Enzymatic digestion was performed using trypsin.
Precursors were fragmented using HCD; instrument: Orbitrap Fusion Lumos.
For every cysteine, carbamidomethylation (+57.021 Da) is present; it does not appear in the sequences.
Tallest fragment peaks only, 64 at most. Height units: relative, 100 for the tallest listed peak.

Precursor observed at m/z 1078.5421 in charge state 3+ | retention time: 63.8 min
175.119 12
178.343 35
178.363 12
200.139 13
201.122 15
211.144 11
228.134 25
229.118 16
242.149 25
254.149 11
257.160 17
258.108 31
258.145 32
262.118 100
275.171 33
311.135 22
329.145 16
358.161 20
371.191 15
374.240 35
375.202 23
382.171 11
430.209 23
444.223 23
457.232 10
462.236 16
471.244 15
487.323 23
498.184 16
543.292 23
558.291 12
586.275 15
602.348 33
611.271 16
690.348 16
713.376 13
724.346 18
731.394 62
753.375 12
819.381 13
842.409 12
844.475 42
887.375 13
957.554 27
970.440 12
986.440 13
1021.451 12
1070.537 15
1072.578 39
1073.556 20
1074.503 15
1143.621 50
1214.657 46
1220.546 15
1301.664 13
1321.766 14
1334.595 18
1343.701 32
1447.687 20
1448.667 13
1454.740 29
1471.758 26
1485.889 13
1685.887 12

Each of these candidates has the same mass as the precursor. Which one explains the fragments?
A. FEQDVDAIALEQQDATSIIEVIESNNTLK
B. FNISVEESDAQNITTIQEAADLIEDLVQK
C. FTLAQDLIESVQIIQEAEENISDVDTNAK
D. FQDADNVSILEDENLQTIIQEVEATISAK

Option: B; peptide: FNISVEESDAQNITTIQEAADLIEDLVQK.

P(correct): 0.99
Explained peaks:
200.139 int. NI-CO
201.122 int. IS
228.134 int. NI
229.118 int. VE
242.149 int. IQ
257.160 y2-H2O+
258.108 int. QE
258.145 y2-NH3+
262.118 b2+
275.171 y2+
311.135 int. QEA-H2O
329.145 int. QEA
358.161 int. VEE
371.191 int. IQE
374.240 y3+
375.202 b3+
444.223 b4-H2O+
462.236 b4+
471.244 int. DLIE
487.323 y4+
543.292 b5-H2O+
602.348 y5+
690.348 b6+
713.376 y6-H2O+
731.394 y6+
819.381 b7+
844.475 y7+
957.554 y8+
1021.451 b9+
1072.578 y9+
1143.621 y10+
1214.657 y11+
1220.546 b11+
1334.595 b12+
1343.701 y12+
1447.687 b13+
1454.740 y13-NH3+
1471.758 y13+
1685.887 y15+